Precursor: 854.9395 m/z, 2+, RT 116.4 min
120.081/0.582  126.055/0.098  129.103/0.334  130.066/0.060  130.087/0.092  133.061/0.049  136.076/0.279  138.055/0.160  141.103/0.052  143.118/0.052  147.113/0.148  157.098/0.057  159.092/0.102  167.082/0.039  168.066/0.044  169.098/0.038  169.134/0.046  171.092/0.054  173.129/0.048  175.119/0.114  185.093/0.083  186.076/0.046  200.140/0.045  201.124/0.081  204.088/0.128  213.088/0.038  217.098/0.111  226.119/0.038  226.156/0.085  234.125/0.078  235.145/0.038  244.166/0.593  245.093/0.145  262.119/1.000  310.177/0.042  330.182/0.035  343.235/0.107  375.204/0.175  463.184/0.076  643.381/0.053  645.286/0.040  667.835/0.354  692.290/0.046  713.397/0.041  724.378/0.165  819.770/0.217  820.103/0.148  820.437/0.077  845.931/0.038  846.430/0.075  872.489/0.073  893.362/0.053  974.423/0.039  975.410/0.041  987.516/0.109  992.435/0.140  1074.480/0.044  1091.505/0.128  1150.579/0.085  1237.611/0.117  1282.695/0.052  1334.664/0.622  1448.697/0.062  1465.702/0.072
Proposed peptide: FNIPSYDTQSNVVPK
How sure: 99%
Other candidates: none
Calculated mass: 1707.8468 Da
Protein: Arylphorin (733005, Q1HPP4)
Species: Bombyx mori
Residues whose order the peaks leave open: F1-N2, T8-Q9, S10-V12
Peak annotations:
120.081/0.582(F immonium)  126.055/0.098(unknown)  129.103/0.334(y1-H2O)  130.066/0.060(unknown)  130.087/0.092(y1-NH3)  133.061/0.049(unknown)  136.076/0.279(Y immonium)  138.055/0.160(unknown)  141.103/0.052(unknown)  143.118/0.052(unknown)  147.113/0.148(y1)  157.098/0.057(int. PS-CO)  159.092/0.102(unknown)  167.082/0.039(int. PS-H2O)  168.066/0.044(unknown)  169.098/0.038(unknown)  169.134/0.046(unknown)  171.092/0.054(unknown)  173.129/0.048(unknown)  175.119/0.114(unknown)  185.093/0.083(int. PS)  186.076/0.046(unknown)  200.140/0.045(unknown)  201.124/0.081(unknown)  204.088/0.128(unknown)  213.088/0.038(unknown)  217.098/0.111(unknown)  226.119/0.038(unknown)  226.156/0.085(y2-H2O)  234.125/0.078(a2)  235.145/0.038(unknown)  244.166/0.593(y2)  245.093/0.145(b2-NH3)  262.119/1.000(b2)  310.177/0.042(unknown)  330.182/0.035(unknown)  343.235/0.107(y3)  375.204/0.175(b3)  463.184/0.076(int. PSYD)  643.381/0.053(y6)  645.286/0.040(unknown)  667.835/0.354(y12 2+)  692.290/0.046(int. PSYDTQ)  713.397/0.041(unknown)  724.378/0.165(y13 2+)  819.770/0.217(unknown)  820.103/0.148(unknown)  820.437/0.077(unknown)  845.931/0.038(precursor-H2O 2+)  846.430/0.075(precursor-H2O 2+ isotope)  872.489/0.073(y8)  893.362/0.053(unknown)  974.423/0.039(unknown)  975.410/0.041(unknown)  987.516/0.109(y9)  992.435/0.140(unknown)  1074.480/0.044(unknown)  1091.505/0.128(unknown)  1150.579/0.085(y10)  1237.611/0.117(y11)  1282.695/0.052(unknown)  1334.664/0.622(y12)  1448.697/0.062(unknown)  1465.702/0.072(b13)

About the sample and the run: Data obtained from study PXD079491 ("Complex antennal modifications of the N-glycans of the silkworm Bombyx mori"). This one is from Bombyx mori. Sample details: extract: HILIC glycopeptide enrichment, trypsin in-solution digest. The proteins underwent trypsin digestion. Spectra were acquired by HCD fragmentation; the instrument was Q Exactive HF.